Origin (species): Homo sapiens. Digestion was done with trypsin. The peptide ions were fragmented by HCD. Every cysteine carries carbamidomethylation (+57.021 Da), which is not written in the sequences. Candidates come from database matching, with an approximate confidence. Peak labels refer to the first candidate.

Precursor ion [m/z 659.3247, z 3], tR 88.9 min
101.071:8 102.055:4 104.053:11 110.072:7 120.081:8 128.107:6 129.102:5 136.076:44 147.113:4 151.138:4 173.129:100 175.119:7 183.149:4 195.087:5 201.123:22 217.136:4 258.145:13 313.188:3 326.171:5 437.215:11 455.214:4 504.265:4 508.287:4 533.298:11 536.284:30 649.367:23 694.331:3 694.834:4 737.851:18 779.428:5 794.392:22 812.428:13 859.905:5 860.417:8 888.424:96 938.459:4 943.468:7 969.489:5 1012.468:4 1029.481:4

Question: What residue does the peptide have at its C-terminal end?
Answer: Arginine (R).

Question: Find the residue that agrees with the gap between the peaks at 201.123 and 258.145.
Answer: For a gap of 57.022, the match is glycine (G), with residue mass 57.021.

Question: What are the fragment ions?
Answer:
y1: 175.119
y4: 533.298
y11++: 694.331
y12++: 737.851
y13++: 794.392
y14++: 859.905
y15++: 888.424
b2: 201.123
b3: 258.145
y8-NH3: 1012.468
a2: 173.129
imm(M): 104.053
imm(F): 120.081
imm(Y): 136.076
y11++ M+1: 694.834

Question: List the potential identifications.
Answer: TVGMLSNMIAFYDMARR, probability 99%